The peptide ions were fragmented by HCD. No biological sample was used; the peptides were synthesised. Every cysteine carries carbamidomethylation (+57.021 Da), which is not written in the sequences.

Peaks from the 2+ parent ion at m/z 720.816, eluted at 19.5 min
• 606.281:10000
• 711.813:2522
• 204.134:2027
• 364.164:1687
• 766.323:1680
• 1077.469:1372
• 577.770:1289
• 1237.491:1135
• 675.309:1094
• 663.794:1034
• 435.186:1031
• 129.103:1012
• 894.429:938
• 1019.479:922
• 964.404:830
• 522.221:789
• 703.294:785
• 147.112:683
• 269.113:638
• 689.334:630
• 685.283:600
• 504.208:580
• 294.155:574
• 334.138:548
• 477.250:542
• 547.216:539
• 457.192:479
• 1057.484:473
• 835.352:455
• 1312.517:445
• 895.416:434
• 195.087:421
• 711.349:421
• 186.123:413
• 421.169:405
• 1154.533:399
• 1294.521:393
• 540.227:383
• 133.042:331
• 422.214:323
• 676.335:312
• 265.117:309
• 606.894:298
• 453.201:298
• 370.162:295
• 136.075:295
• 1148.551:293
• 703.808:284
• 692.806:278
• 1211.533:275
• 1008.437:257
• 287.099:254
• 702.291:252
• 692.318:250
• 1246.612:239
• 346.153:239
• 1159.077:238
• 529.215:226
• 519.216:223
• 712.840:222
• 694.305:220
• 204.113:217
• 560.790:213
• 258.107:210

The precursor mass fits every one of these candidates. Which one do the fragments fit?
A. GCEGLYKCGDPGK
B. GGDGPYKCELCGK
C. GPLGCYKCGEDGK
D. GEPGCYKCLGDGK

B = GGDGPYKCELCGK.

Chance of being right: 99%
Annotation:
y1-H2O: 129.103
immonium C(cam): 133.042
immonium Y: 136.075
y1: 147.112
y2-H2O: 186.123
y2: 204.134
b4: 287.099
y3-H2O: 346.153
y3: 364.164
y4: 477.250
a6: 519.216
b6: 547.216
y9++: 577.770
y11++: 663.794
b7: 675.309
precursor-H2O++: 711.813
y6: 766.323
b8: 835.352
y7: 894.429
y8: 1057.484
b10: 1077.469
y9: 1154.533
b11: 1237.491
b12: 1294.521